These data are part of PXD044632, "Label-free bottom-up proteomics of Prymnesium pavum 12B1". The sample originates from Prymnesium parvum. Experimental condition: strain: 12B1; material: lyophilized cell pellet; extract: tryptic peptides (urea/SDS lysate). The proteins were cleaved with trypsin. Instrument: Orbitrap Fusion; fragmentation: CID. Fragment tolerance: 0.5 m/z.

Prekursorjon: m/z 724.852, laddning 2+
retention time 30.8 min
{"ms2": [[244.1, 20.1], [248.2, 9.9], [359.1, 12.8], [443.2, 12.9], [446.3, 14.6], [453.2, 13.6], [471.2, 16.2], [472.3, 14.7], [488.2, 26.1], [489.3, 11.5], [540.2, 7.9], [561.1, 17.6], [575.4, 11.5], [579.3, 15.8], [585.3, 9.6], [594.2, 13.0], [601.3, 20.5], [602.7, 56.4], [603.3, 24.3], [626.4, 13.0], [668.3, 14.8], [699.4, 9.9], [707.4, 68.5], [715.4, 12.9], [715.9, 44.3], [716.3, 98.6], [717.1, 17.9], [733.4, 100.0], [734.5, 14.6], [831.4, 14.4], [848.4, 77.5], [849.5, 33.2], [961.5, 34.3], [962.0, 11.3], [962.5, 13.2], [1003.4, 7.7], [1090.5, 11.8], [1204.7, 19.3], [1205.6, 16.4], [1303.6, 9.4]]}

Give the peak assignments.
446.3  y4
575.4  y5
733.4  y7
848.4  y8
961.5  y9
1090.5  y10
1204.7  y11
602.7  y11^2
668.3  y12^2
359.1  b3
488.2  b4
601.3  b5
1003.4  b9
831.4  y8-17
471.2  b4-17
699.4  b6-17
715.9  precursor-18^2
489.3  b4 M+1
734.5  y7 M+1
849.5  y8 M+1
1205.6  y11 M+1

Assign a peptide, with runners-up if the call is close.
  LMNEIDGTENKGK - confident

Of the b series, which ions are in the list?
b3, b4, b5 and b9.